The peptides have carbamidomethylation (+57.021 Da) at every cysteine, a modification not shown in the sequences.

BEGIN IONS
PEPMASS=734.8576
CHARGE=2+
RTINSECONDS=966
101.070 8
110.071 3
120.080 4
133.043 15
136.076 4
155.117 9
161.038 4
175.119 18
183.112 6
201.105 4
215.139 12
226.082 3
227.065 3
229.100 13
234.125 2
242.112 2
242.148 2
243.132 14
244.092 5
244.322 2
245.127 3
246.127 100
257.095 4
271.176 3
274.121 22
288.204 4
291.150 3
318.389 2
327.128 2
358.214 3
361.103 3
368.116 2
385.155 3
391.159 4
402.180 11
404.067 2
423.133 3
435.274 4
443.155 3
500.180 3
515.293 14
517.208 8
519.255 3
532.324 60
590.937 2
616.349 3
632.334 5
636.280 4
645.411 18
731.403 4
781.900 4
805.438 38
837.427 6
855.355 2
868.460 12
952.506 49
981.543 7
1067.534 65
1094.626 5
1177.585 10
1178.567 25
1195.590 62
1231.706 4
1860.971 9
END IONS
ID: CLQDFCLPFLR
Confidence: very high, 99%
PTMs: only the fixed ones
Calculated mass: 1467.7003 Da
Share of listed intensity explained: 77%
Bonds covered: 9 of 10
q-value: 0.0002
Order taken from the database: C1-L2
What each peak is:
* 246.13 = a2
* 1067.53 = y8
* 1195.59 = y9
* 532.32 = y4
* 952.51 = y7
* 805.44 = y6
* 1178.57 = y9-NH3
* 274.12 = b2
* 175.12 = y1
* 645.41 = y5
* 133.04 = a1
* 515.29 = y4-NH3
* 402.18 = b3
* 1177.59 = y9-H2O
* 517.21 = b4
* 101.07 = immonium Q
* 244.09 = internal QD
* 288.20 = y2
* 120.08 = immonium F
* 435.27 = y3
* 391.16 = internal QDF
* 245.13 = internal PF
* 385.16 = b3-NH3
* 358.21 = internal LPF
* 423.13 = internal DFC
* 271.18 = y2-NH3
* 500.18 = b4-NH3
* 242.15 = internal LQ

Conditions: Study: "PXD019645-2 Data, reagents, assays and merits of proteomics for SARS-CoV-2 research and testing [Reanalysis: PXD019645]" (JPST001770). Cleavage enzyme: trypsin. Tandem mass spectra were obtained on Orbitrap Fusion Lumos.